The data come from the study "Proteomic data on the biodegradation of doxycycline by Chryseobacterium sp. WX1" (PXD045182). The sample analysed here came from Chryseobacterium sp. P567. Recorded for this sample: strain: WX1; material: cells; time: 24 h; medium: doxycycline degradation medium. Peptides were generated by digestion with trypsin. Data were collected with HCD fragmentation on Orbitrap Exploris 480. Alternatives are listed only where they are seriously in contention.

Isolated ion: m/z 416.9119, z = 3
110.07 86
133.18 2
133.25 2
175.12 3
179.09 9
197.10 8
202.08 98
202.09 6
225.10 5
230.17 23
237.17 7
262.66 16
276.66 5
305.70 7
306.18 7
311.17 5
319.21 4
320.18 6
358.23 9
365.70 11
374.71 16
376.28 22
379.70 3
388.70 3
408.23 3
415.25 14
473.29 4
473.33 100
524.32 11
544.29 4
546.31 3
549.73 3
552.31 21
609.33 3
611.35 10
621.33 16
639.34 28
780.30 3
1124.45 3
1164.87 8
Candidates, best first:
1. (+229.16)-QGHSHPK(+229.16), near certain
Molecular formula: C49[13C]8H91N15[15N]2O14
Matched intensity: 65%
Bonds covered: 6 of 6
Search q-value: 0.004
Order not fixed by the main ion series: none
Fragment assignments:
110.07: imm(H)
197.10: int(HS-CO)
225.10: int(HS)
230.17: cleaved tag
237.17: y2^2+
276.66: b3^2+
305.70: y3^2+
311.17: b4-H2O^2+
320.18: b4^2+
358.23: b1
376.28: y1
379.70: b5-H2O^2+
388.70: b5^2+
415.25: b2
473.33: y2
524.32: a3
552.31: b3
611.35: a4
621.33: b4-H2O
639.34: b4